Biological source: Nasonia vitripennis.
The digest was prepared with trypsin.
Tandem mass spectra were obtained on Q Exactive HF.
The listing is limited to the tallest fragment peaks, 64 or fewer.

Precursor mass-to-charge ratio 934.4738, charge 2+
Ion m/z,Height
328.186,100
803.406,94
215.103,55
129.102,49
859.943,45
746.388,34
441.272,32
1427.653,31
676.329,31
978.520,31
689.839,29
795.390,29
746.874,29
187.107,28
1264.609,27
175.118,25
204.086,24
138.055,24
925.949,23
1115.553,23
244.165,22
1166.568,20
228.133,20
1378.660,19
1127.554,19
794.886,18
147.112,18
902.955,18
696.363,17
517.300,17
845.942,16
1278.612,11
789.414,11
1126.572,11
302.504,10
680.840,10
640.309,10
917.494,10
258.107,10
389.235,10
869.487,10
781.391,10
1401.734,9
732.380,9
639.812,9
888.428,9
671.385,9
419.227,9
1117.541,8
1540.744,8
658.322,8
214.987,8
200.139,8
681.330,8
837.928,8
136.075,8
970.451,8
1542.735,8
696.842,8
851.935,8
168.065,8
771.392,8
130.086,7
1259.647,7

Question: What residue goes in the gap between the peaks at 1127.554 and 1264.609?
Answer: The spacing of 137.055 matches histidine (H), whose residue mass is 137.059.

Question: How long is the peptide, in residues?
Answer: Peptide length = 15 residues.

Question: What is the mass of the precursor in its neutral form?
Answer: 1866.933 Da. Working: subtract the proton mass 1.00728 from the m/z, then multiply by 2.

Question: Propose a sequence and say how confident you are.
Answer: {"DVLIYHKQEHDLNIM": "confident, 99%"}

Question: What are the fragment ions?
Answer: 136.075 [imm. Y] | 187.107 [a2] | 200.139 [int(LN-CO)] | 215.103 [b2] | 228.133 [int(LN)] | 258.107 [int(QE)] | 328.186 [b3] | 441.272 [b4] | 680.840 [b11-H2O²⁺] | 681.330 [b11-NH3²⁺] | 689.839 [b11²⁺] | 746.388 [b12²⁺] | 794.886 [b13-NH3²⁺] | 795.390 [b13-NH3²⁺ 13C] | 803.406 [b13²⁺] | 859.943 [b14²⁺] | 869.487 [b7] | 925.949 [precursor-NH3²⁺] | 1126.572 [b9] | 1127.554 [y9] | 1264.609 [y10] | 1378.660 [b11] | 1427.653 [y11] | 1540.744 [y12]